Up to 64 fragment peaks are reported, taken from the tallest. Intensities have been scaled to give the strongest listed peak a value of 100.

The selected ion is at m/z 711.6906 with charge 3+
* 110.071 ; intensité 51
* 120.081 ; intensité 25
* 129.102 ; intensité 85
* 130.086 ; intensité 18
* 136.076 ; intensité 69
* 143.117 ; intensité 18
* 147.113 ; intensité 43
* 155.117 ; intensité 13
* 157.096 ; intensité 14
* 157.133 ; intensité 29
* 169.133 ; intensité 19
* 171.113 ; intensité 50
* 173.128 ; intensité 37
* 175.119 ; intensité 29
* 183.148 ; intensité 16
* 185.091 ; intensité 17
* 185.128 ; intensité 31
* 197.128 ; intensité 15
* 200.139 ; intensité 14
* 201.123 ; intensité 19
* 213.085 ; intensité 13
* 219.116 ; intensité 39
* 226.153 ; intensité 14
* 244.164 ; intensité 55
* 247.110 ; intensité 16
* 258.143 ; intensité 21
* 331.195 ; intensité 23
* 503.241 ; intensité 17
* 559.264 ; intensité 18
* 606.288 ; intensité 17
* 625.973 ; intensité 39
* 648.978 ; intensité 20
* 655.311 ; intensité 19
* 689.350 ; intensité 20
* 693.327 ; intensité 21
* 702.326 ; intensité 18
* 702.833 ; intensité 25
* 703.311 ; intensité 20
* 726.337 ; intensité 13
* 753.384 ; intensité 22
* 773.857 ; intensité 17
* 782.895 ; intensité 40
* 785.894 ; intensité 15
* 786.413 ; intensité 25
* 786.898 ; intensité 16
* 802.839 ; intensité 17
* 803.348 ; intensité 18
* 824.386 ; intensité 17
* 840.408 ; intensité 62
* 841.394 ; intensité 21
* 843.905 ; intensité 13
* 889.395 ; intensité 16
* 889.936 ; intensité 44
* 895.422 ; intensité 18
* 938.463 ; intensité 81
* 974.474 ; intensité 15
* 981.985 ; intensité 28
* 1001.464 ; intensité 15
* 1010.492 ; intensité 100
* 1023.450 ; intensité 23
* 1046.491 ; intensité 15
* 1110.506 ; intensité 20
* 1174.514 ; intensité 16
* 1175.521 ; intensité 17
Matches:
1) IGSPVDLTYRYDHLGDSPK | 99%
Modified residues: none | Formula: C95H145N25O31 | Intensity explained: 57% | Cleavages seen: 12 of 18 | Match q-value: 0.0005 | Protein: NADH-ubiquinone oxidoreductase 75 kDa subunit, mitochondrial (Ndufs1, Q91VD9) | Taxon: Mus musculus | Measured neutral mass: 2132.050 Da
Fragment ions: 1010.492 -> y18^2, 129.102 -> y1-H2O, 938.463 -> y16^2, 136.076 -> imm(Y), 840.408 -> y14^2, 244.164 -> y2, 110.071 -> imm(H), 171.113 -> b2, 889.936 -> y15^2, 147.113 -> y1, 782.895 -> y13^2, 625.973 -> y16^3, 981.985 -> y17^2, 331.195 -> y3, 753.384 -> y7, 258.143 -> b3, 689.350 -> internal-PVDLTY, 169.133 -> internal-PV-CO, 130.086 -> y1-NH3, 143.117 -> a2, 503.241 -> y5, 185.091 -> internal-SP, 197.128 -> internal-PV, 226.153 -> y2-H2O, 157.096 -> y3-H2O^2, 726.337 -> y12^2

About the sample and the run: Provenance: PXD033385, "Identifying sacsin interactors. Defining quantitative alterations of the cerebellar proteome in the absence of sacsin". Species in the dataset: Homo sapiens and Mus musculus. Sample conditions: strain: C57BL/6; material: cerebellum; genotype: wild type; extract: whole tissue lysate (8 M urea); method: Orbitrap Exploris 480. For digestion, trypsin was used. Fragmentation: HCD.